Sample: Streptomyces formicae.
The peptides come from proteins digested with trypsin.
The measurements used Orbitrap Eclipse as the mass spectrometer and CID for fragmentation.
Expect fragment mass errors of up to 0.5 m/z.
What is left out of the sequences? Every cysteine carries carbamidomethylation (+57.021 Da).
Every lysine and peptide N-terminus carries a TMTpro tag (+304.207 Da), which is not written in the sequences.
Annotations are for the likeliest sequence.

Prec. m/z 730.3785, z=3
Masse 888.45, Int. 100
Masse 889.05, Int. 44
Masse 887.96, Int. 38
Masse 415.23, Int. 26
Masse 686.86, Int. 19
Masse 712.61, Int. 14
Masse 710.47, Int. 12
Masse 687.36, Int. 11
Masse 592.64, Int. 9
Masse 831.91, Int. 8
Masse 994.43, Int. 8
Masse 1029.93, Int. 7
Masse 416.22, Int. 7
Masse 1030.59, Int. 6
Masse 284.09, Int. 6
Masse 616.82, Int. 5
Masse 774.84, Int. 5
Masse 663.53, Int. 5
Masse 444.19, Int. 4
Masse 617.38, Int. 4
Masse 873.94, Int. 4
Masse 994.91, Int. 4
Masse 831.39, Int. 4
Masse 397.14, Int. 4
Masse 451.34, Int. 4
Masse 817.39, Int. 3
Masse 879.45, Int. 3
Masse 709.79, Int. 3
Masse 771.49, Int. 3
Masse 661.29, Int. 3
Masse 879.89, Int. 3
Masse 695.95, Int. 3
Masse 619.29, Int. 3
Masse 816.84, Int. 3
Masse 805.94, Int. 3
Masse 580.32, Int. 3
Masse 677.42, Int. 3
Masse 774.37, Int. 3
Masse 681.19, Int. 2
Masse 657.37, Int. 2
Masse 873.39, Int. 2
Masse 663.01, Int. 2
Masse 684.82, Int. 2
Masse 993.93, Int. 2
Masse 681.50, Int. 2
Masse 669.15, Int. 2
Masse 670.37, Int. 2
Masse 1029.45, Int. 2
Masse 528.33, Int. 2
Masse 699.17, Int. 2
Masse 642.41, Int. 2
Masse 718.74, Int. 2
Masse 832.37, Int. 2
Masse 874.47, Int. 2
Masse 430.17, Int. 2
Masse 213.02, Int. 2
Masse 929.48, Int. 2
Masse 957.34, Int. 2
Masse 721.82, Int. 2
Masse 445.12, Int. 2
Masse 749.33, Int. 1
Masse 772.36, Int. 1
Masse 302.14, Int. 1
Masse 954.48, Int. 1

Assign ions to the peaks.
888.45 [b12++], 415.23 [y4], 831.91 [b11++], 416.22 [y4 isotope], 616.82 [b8++], 397.14 [y4-H2O], 709.79 [b9++], 771.49 [y7], 774.37 [b10++], 993.93 [b14++], 772.36 [y7 isotope]

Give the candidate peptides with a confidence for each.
{"DAPDRPYLWENLPDAL": 0.99}

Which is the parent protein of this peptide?
Transglutaminase-like enzyme, putative cysteine protease (KY5_0902c, A0A291Q2D4), residues 182 to 197.

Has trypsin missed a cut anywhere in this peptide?
No missed cleavages.